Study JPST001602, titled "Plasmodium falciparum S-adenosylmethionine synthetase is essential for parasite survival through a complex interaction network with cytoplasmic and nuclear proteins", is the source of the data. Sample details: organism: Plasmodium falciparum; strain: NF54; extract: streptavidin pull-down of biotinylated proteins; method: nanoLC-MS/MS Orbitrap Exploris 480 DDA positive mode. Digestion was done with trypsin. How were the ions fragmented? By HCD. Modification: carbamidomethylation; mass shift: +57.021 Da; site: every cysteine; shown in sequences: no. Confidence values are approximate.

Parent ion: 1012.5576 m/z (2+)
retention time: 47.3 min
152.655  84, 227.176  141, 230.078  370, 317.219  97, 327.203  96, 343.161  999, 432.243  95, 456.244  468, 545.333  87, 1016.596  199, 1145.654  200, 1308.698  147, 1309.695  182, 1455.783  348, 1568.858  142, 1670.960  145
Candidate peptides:
- NDILIFYEGSTLLIDGIK, 99%
Mods: none | Molecular formula: C94H150N20O29 | Precursor mass error: +6.4 ppm | Explained intensity: 91% | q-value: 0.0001 | Neutral mass: 2023.101 Da | Residues whose order the peaks leave open: N1-D2, G9-L13, G16-K18
Fragment annotation: 227.176 (internal IL), 230.078 (b2), 317.219 (y3), 343.161 (b3), 432.243 (y4), 456.244 (b4), 545.333 (y5), 1016.596 (y10), 1145.654 (y11), 1308.698 (y12), 1309.695 (y12 iso1), 1455.783 (y13), 1568.858 (y14)